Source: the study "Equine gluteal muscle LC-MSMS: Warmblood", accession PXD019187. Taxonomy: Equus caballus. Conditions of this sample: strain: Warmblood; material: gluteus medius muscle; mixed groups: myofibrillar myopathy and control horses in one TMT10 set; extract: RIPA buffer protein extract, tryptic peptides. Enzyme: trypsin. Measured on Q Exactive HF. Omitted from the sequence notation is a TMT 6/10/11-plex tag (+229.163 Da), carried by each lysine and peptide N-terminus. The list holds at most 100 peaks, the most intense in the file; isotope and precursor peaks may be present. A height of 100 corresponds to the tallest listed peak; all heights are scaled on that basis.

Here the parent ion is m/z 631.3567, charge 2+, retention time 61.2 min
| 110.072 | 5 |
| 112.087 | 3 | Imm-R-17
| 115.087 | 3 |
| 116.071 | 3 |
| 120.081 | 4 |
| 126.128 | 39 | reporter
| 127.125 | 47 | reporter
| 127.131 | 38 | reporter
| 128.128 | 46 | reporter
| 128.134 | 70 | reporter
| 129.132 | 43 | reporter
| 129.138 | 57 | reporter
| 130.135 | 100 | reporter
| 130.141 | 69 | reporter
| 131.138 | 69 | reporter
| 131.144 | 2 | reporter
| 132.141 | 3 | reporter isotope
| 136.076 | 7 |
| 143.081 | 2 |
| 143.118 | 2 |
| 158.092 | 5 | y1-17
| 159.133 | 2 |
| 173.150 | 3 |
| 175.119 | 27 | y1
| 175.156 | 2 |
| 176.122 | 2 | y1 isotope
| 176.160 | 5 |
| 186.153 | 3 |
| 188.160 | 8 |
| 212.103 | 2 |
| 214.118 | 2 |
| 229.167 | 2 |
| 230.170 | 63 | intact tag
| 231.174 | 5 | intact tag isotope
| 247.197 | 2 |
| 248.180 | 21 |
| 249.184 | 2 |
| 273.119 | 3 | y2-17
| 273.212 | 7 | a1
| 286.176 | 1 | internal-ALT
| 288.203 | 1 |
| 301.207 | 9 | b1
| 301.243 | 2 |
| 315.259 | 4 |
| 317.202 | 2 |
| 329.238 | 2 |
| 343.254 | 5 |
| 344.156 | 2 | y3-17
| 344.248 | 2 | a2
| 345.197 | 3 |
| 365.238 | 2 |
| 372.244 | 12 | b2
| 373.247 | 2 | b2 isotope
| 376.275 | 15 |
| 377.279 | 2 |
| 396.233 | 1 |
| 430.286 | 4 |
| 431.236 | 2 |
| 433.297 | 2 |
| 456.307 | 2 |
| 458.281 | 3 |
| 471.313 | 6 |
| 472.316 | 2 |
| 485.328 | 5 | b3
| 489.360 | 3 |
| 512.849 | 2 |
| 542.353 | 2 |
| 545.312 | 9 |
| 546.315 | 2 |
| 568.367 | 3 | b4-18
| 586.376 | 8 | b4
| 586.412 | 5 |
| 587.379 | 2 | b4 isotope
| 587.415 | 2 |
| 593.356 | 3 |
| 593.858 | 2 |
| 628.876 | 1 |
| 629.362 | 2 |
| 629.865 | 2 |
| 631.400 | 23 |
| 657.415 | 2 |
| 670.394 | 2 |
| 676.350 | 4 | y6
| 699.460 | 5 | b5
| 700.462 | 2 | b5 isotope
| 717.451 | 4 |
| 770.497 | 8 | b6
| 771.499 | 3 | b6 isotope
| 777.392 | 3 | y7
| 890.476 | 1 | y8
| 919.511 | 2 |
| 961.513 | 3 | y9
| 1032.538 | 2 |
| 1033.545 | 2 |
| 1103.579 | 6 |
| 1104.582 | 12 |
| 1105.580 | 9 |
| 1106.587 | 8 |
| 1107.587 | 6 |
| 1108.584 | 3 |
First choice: AALTLAMADR (very high)
Modifications: only the fixed ones | Calculated monoisotopic mass: 1260.7063 Da | Precursor mass error: -5.9 ppm | Explained intensity: 75% | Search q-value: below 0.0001 | Source protein: Synemin (SYNM, A0A9L0S1K2) | Protein positions: 281-290 | Species: Equus caballus | Neutral mass: 1260.699 Da | Residues the ladder does not order: M7-D9